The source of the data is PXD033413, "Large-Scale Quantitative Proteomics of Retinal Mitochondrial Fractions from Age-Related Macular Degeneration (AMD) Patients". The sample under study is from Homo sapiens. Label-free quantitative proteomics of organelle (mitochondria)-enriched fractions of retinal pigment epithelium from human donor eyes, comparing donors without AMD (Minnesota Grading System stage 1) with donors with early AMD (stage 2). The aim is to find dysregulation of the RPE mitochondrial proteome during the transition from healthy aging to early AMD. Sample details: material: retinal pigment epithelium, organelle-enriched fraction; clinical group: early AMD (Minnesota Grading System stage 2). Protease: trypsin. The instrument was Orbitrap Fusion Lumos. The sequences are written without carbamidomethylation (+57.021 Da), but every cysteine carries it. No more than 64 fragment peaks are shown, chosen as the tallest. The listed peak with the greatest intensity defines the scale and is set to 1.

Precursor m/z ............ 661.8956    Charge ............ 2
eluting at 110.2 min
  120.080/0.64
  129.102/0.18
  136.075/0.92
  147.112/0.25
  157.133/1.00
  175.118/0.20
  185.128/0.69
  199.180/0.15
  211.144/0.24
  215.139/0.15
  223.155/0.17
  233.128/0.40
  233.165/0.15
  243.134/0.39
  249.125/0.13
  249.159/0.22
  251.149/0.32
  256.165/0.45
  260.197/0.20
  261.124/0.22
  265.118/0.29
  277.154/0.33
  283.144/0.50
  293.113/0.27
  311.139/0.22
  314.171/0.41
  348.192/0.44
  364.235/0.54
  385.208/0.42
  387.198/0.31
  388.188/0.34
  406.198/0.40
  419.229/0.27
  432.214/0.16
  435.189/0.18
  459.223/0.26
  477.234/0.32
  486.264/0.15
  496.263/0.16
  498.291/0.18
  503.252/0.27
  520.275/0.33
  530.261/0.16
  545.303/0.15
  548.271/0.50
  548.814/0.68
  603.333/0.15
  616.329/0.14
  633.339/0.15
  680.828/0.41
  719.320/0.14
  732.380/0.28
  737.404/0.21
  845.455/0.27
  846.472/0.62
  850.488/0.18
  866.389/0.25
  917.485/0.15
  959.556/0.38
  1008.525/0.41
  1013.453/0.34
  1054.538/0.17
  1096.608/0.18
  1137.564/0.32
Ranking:
  LLHLMEILNVK, 0.99
Formula: C61H107N15O15S
Calculated monoisotopic mass: 1321.7792 Da
Intensity explained: 17%
Cleavages seen: 6 of 10
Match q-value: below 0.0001
Protein match: Protein IMPACT (IMPACT, Q9P2X3)
Taxon: Homo sapiens
Residues the ladder does not order: M5-E6, L8-V10
Fragment annotation:
  120.080/0.64 = unknown
  129.102/0.18 = y1-H2O
  136.075/0.92 = unknown
  147.112/0.25 = y1
  157.133/1.00 = unknown
  175.118/0.20 = unknown
  185.128/0.69 = unknown
  199.180/0.15 = a2
  211.144/0.24 = unknown
  215.139/0.15 = unknown
  223.155/0.17 = unknown
  233.128/0.40 = unknown
  233.165/0.15 = unknown
  243.134/0.39 = unknown
  249.125/0.13 = unknown
  249.159/0.22 = unknown
  251.149/0.32 = unknown
  256.165/0.45 = unknown
  260.197/0.20 = unknown
  261.124/0.22 = unknown
  265.118/0.29 = unknown
  277.154/0.33 = unknown
  283.144/0.50 = unknown
  293.113/0.27 = unknown
  311.139/0.22 = unknown
  314.171/0.41 = unknown
  348.192/0.44 = unknown
  364.235/0.54 = b3
  385.208/0.42 = unknown
  387.198/0.31 = unknown
  388.188/0.34 = unknown
  406.198/0.40 = unknown
  419.229/0.27 = unknown
  432.214/0.16 = unknown
  435.189/0.18 = unknown
  459.223/0.26 = unknown
  477.234/0.32 = unknown
  486.264/0.15 = unknown
  496.263/0.16 = unknown
  498.291/0.18 = unknown
  503.252/0.27 = unknown
  520.275/0.33 = unknown
  530.261/0.16 = unknown
  545.303/0.15 = unknown
  548.271/0.50 = unknown
  548.814/0.68 = y9++
  603.333/0.15 = unknown
  616.329/0.14 = unknown
  633.339/0.15 = unknown
  680.828/0.41 = unknown
  719.320/0.14 = unknown
  732.380/0.28 = unknown
  737.404/0.21 = b6
  845.455/0.27 = unknown
  846.472/0.62 = y7
  850.488/0.18 = b7
  866.389/0.25 = unknown
  917.485/0.15 = unknown
  959.556/0.38 = y8
  1008.525/0.41 = unknown
  1013.453/0.34 = unknown
  1054.538/0.17 = unknown
  1096.608/0.18 = y9
  1137.564/0.32 = unknown